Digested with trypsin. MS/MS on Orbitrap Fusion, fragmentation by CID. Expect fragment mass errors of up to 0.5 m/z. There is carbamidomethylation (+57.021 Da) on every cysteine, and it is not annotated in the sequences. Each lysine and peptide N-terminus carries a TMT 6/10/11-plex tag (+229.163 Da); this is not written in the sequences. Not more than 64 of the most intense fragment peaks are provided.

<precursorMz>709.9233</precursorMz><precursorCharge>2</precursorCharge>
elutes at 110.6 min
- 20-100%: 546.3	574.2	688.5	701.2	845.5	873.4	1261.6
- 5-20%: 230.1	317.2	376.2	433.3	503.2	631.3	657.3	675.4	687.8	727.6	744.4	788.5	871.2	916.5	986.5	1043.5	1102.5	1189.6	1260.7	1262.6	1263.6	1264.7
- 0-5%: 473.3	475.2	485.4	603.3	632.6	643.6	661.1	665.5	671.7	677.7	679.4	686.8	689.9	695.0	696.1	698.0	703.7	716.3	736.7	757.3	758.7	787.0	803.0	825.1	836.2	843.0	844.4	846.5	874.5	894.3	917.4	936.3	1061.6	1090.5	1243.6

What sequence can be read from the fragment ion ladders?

The precursor at m/z 709.9233, charge 2+, has a neutral mass of 1417.832 Da.

y series, reading in from the C-terminus, initial value water plus a proton (19.018):
y1 376.2: +357.2 = K(+229.16)
y2 433.3: +57.1 = G
y3 546.3: +113.0 = L/I
y4 675.4: +129.1 = E
y5 788.5: +113.1 = L/I
y6 845.5: +57.0 = G
y7 916.5: +71.0 = A
y8 1102.5: +186.0 = W
Going from the last y ion to the whole peptide (MH+): 316.3 = S with the terminal +229.16

b series from the N-terminal end, starting value H+ (1.007):
b1 317.2: +316.2 = S with the terminal +229.16
b2 503.2: +186.0 = W
b3 574.2: +71.0 = A
b4 631.3: +57.1 = G
b5 744.4: +113.1 = L/I
b6 873.4: +129.0 = E
b7 986.5: +113.1 = L/I
b8 1043.5: +57.0 = G
Taking water and the last b ion from MH+ leaves 357.3 = K(+229.16)

Matched to SWAGLELGK, 1417.833 Da calc. The ladders do not distinguish L from I.

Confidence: very high, 99%
Fragment matches:
  317.2 b1
  376.2 y1
  433.3 y2
  475.2 a2
  503.2 b2
  546.3 y3
  574.2 b3
  603.3 a4
  631.3 b4
  657.3 y4-H2O
  675.4 y4
  701.2 precursor-H2O++
  744.4 b5
  788.5 y5
  845.5 y6
  846.5 y6 M+1
  873.4 b6
  874.5 b6 M+1
  916.5 y7
  917.4 y7 M+1
  986.5 b7
  1043.5 b8
  1102.5 y8